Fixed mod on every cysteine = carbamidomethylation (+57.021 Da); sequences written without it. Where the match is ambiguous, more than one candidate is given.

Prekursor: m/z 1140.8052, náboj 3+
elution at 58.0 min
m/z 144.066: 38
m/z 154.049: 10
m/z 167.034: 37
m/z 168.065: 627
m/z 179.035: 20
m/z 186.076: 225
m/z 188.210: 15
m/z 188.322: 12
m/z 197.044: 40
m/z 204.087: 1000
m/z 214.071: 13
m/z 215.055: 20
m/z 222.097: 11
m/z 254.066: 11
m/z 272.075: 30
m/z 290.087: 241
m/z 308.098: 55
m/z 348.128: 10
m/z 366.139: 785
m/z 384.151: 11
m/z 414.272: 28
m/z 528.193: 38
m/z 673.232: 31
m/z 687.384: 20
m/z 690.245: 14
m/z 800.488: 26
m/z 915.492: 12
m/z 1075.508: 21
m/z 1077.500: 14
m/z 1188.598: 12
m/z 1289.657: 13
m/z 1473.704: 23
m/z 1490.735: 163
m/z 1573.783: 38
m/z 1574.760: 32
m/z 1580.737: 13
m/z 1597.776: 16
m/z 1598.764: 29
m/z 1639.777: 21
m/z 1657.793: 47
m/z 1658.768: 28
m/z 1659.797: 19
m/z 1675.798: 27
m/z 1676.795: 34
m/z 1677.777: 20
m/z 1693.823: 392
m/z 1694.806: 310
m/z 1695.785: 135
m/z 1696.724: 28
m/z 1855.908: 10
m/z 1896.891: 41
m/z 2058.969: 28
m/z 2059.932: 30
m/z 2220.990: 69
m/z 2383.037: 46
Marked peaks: y4+ 414.272, y6+ +CI 687.384, y8+ +DL 915.492, y9+ +C 1075.508, y10+ +L 1188.598, y11+ +T 1289.657, HexNAc fragment 144.066, HexNAc-2H2O 168.065, HexNAc-H2O 186.076, HexNAc 204.087, NeuGc-H2O 290.087, NeuGc 308.098, HexHexNAc 366.139, Hex2HexNAc 528.193, Y0+ 1490.735, Y1+ 1693.823, Y2+ 1896.891, Y3+ 2058.969, Y4+ 2220.990, Y5+ 2383.037
Assignment: N[+1929.6719]STLCDLCIGPLK
Certainty: 90%
Mods: an N-glycan of composition HexNAc4Hex5NeuGc1 on N1
Calculated monoisotopic mass: 3419.3988 Da
Precursor error: -1.5 ppm
Matched intensity: 77%
Cleavages seen: 6 of 12
Observed mass: 3419.394 Da
Residues whose order the peaks leave open: N1-S2, D6-L7, C8-I9, G10-K13

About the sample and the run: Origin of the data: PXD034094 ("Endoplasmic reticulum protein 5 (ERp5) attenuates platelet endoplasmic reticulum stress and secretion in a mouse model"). Biological source: Mus musculus. The study asks how loss of the intracellular protein disulphide isomerase ERp5 (Pdia6) affects platelet ER stress and secretion, using mice with a platelet-specific ERp5 knockout (Pf4Cre+/ERp5fl/fl) and wild-type controls. Platelet lysates and thrombin-activated releasates were profiled by label-free proteomics. Sample conditions: genotype: wild type; material: platelet releasate; treatment: thrombin 0.5 U/ml; time: 5 min; sex: male. Proteolytic enzyme: trypsin. MS2 spectra: HCD, acquired on Q Exactive HF.